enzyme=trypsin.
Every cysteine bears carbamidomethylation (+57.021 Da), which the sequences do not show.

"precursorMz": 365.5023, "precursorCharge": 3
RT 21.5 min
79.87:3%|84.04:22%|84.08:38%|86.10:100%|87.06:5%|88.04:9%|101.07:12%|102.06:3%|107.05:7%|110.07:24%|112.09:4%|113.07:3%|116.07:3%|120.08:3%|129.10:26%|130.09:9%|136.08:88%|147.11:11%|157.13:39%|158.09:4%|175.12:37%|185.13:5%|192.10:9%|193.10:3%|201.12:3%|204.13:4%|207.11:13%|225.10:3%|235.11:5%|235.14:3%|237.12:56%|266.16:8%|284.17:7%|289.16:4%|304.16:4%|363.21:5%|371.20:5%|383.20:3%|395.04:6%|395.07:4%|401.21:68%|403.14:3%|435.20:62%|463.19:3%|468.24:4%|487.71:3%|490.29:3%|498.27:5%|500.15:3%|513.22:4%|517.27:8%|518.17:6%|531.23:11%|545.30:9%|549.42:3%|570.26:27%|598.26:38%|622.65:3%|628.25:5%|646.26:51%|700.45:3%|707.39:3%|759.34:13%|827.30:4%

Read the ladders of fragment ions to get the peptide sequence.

In neutral form, the 3+ precursor at m/z 365.5023 has a mass of 1093.485 Da.

Start at 19.018 (water plus a proton) and follow the y series from the C-terminus:
y1 147.11: +128.09 = K
y2 284.17: +137.06 = H
y3 371.20: +87.03 = S
y4 531.23: +160.03 = C(+57.02)
y5 646.26: +115.03 = D
y6 759.34: +113.08 = L/I
MH+ minus the last y ion: 335.15 = a stretch of undetermined residues

Combined: [335.15]LDCSHK. These steps give only the mass of each gap. L = Leu or Ile.

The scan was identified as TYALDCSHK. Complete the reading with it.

The gap of 335.15 is TYA, calculated 335.148.
Total: 1093.486 Da calculated, 1093.485 Da from the precursor.

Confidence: secure, 99%
Peak identities: immonium K-17 = 84.08, immonium L/I = 86.10, immonium D = 88.04, immonium H = 110.07, y1-18 = 129.10, y1-17 = 130.09, immonium Y = 136.08, y1 = 147.11, internal AL-28 = 157.13, internal AL = 185.13, internal YA-28 = 207.11, internal SH = 225.10, internal YA = 235.11, a2 = 237.12, y2-18 = 266.16, y2 = 284.17, y3 = 371.20, internal DCSH = 500.15, y4-18 = 513.22, y4 = 531.23, y5-18 = 628.25, y5 = 646.26, y6 = 759.34
Likely interfering peptide: YRDYPPER, charge 3, m/z 365.85; its peaks: y1 = 175.12, y2 = 304.16, y3 = 401.21, b3 = 435.20, y4 = 498.27, b4 = 598.26